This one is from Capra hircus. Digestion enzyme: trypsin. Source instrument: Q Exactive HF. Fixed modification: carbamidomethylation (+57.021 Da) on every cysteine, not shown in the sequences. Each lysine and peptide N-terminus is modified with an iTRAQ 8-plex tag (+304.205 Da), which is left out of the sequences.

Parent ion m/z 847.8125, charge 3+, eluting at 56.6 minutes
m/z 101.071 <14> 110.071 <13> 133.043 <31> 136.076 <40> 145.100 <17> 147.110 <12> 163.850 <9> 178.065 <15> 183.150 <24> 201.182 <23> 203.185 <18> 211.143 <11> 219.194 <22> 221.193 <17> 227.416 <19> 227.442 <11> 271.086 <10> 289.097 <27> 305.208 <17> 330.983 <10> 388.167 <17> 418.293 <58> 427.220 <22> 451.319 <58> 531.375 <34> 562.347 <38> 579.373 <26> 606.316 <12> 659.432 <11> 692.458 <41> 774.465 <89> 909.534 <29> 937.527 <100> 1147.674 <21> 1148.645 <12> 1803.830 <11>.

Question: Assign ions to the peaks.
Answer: y1 = 451.319, y2 = 579.373, y3 = 692.458, b1 = 418.293, b2 = 531.375, b3 = 659.432, b4 = 774.465, b5 = 937.527, b7 = 1147.674, y2-NH3 = 562.347, a5 = 909.534, int PI-CO = 183.150, int PI = 211.143, int CQ = 289.097, int PITD = 427.220, imm. Q = 101.071, imm. C(cam) = 133.043, imm. Y = 136.076

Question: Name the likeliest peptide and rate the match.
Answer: LLQDYPITDVCQVLQK (confidence 0.99)

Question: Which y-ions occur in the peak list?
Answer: y1, y2 and y3.

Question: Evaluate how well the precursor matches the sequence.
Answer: That is an error of +0.9 ppm, since the calculated m/z is 847.8117.

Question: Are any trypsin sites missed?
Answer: No missed cleavages.

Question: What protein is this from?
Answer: TBC1 domain family member 13 (TBC1D13, A0A8C2SJ75), residues 376 to 391.